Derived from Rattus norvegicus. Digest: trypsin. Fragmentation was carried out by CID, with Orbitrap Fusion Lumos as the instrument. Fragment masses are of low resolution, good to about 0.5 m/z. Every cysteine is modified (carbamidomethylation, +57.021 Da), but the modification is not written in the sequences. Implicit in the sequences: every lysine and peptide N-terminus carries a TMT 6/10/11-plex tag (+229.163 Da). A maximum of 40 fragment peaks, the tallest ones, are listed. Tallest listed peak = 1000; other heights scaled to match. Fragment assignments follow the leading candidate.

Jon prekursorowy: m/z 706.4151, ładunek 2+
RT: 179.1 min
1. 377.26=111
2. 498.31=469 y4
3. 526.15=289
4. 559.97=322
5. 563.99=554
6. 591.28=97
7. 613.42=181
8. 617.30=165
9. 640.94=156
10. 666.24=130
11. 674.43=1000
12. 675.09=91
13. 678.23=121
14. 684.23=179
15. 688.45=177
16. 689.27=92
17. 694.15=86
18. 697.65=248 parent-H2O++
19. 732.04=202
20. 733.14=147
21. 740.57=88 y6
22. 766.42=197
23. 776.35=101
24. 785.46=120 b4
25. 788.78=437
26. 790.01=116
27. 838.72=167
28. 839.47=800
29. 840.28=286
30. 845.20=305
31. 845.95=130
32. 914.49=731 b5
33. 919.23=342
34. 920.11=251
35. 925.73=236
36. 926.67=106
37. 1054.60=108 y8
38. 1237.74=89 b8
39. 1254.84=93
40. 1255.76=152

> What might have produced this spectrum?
{"QQWLEPLLR": "99%"}